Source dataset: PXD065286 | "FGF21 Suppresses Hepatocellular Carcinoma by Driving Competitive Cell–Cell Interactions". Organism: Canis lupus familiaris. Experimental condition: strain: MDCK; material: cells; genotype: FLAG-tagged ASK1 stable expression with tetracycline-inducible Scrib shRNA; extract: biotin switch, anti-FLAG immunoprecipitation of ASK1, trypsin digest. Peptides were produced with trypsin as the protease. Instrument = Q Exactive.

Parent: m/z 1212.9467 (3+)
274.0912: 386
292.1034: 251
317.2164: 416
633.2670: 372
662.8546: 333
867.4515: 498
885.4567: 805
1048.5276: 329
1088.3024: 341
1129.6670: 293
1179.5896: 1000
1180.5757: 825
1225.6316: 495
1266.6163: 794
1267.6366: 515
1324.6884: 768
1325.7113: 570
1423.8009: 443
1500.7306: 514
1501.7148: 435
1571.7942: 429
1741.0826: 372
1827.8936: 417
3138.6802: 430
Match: IGTSGGIGLEPGSVVVTQQAVDASFSPMFEQMVLGK
Confidence: low
Measured neutral mass: 3635.818 Da
Fragment matches:
274.0912: 386 (n/a)
292.1034: 251 (n/a)
317.2164: 416 (y3)
633.2670: 372 (PMFEQ internal)
662.8546: 333 (n/a)
867.4515: 498 (b10-H2O)
885.4567: 805 (b10)
1048.5276: 329 (n/a)
1088.3024: 341 (n/a)
1129.6670: 293 (n/a)
1179.5896: 1000 (y10)
1180.5757: 825 (n/a)
1225.6316: 495 (b14)
1266.6163: 794 (y11)
1267.6366: 515 (n/a)
1324.6884: 768 (b15)
1325.7113: 570 (n/a)
1423.8009: 443 (b16)
1500.7306: 514 (y13)
1501.7148: 435 (n/a)
1571.7942: 429 (n/a)
1741.0826: 372 (n/a)
1827.8936: 417 (n/a)
3138.6802: 430 (n/a)